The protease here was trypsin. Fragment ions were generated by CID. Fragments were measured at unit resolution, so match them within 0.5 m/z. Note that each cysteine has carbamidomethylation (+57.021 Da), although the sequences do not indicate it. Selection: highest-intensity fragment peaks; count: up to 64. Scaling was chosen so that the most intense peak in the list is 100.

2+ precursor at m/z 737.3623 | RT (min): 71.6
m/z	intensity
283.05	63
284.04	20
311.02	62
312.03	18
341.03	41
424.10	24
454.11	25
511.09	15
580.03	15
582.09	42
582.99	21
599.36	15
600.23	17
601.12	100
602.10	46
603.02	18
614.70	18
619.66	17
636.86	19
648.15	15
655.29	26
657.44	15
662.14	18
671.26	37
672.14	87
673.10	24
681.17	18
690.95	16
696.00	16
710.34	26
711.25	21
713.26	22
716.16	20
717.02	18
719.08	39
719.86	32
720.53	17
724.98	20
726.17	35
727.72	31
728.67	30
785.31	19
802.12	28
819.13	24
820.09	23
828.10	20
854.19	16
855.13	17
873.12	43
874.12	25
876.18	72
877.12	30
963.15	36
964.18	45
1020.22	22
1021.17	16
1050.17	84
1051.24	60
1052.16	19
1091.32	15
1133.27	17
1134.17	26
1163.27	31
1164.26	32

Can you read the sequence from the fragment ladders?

Precursor record: m/z 737.3623 | charge 2+ | neutral mass 1472.710 Da.

The y series goes from the C-terminus, and its starting value is water plus a proton (19.018):
y? 341.03: +322.01 = a stretch of undetermined residues
y? 454.11: +113.08 = L/I
y? 601.12: +147.01 = F
y? 672.14: +71.02 = A
y? 819.13: +146.99 = F
y? 876.18: +57.05 = G
y? 963.15: +86.97 = S
y? 1050.17: +87.02 = S
y? 1163.27: +113.10 = L/I
From the final y ion to the whole peptide (MH+): 310.45 = a gap that fits F + Y, or M(+15.99) + Y (order open)

Starting from a proton (1.007), the b series reads from the N-terminus:
b2 311.02: +310.01 = a gap that fits F + Y, or M(+15.99) + Y (order open)
b3 424.10: +113.08 = L/I
b4 511.09: +86.99 = S
b? 802.12: +291.03 = a gap that fits C(+57.02) + M, or K/Q + Y (order open)
b? 873.12: +71.00 = A
b? 1020.22: +147.10 = F
b? 1133.27: +113.05 = L/I
From the final b ion to the full peptide (MH+, water subtracted): 322.44 = a stretch of undetermined residues

Result: <310.01>LSSGFAFL<322.01>, incomplete where a mass is shown. Leu and Ile weigh the same, so both are written L.

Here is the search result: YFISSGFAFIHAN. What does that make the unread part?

310.01 = YF (calculated 310.132)
322.01 = HAN (calculated 322.139)
The peptide's calculated mass is 1472.709 Da.

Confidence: near certain
Matched peaks: a2+ = 283.05, b2+ = 311.02, y3+ = 341.03, b3+ = 424.10, y4+ = 454.11, b4+ = 511.09, b5-H2O+ = 580.03, y11++ = 582.09, y5+ = 601.12, y5+ isotope = 602.10, b12++ = 671.26, y6+ = 672.14, y6+ isotope = 673.10, b7+ = 802.12, y7+ = 819.13, b8-H2O+ = 855.13, b8+ = 873.12, b8+ isotope = 874.12, y8+ = 876.18, y8+ isotope = 877.12, y9+ = 963.15, b9+ = 1020.22, b9+ isotope = 1021.17, y10+ = 1050.17, y10+ isotope = 1051.24, b10+ = 1133.27, y11+ = 1163.27